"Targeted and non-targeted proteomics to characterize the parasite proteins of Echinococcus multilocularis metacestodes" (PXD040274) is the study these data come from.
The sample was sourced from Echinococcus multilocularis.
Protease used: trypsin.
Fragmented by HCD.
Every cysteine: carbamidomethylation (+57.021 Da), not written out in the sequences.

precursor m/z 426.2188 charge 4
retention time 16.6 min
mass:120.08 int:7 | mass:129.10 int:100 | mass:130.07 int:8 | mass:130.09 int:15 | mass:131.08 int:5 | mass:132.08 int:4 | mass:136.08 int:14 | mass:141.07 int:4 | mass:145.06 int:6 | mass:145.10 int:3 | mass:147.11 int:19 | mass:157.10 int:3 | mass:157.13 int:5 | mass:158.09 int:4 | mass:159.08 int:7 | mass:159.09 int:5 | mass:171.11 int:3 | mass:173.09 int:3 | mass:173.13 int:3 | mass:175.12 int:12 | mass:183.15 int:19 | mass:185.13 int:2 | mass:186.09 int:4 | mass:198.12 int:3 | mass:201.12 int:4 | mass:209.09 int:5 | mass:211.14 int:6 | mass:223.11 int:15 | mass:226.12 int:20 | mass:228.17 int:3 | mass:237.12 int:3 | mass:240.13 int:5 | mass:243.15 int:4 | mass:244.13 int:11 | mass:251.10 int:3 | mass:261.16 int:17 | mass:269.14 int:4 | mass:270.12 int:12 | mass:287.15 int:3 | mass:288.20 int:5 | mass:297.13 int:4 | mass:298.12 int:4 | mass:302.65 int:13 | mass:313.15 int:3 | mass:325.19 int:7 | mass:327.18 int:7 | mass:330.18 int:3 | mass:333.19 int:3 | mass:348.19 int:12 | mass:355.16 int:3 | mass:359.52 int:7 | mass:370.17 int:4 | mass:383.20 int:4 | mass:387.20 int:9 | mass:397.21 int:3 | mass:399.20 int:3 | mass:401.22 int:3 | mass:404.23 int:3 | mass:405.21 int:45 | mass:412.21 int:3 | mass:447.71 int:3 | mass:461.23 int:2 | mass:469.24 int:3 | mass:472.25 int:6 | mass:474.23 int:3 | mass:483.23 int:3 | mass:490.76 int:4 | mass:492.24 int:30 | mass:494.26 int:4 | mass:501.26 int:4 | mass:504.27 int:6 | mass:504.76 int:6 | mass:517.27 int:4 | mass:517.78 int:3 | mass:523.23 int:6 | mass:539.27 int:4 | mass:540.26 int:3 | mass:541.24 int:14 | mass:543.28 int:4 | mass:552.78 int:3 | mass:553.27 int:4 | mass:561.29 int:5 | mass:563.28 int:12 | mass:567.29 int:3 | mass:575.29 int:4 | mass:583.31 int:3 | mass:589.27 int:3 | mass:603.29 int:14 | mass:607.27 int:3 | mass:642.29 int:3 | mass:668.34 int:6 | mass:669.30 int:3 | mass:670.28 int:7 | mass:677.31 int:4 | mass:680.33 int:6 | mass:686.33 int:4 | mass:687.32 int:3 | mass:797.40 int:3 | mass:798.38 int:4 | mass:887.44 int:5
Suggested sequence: QWKDEKPLNASGSNK (confidence 0.99)
Modifications: none
Calculated mass: 1700.8482 Da
Precursor mass error: -1.2 ppm
Intensity explained: 50%
Bond coverage: 6 of 14
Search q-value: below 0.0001
Organism: Echinococcus multilocularis
Assigned peaks: 129.10: y1-H2O, 130.09: y1-NH3, 131.08: y2²⁺, 147.11: y1, 159.09: W immonium, 243.15: y2-H2O, 244.13: y2-NH3, 261.16: y2, 287.15: a2, 297.13: b2-H2O, 298.12: b2-NH3, 325.19: int PLN, 330.18: y3-H2O, 348.19: y3, 387.20: y4-H2O, 399.20: b6-H2O²⁺, 405.21: y4, 474.23: y5-H2O, 492.24: y5, 501.26: int KDEK, 504.27: b8-H2O²⁺, 504.76: b8-NH3²⁺, 540.26: b4-H2O, 541.24: b4-NH3, 561.29: b9-H2O²⁺, 563.28: y6, 669.30: b5-H2O, 670.28: b5-NH3, 797.40: b6-H2O, 798.38: b6-NH3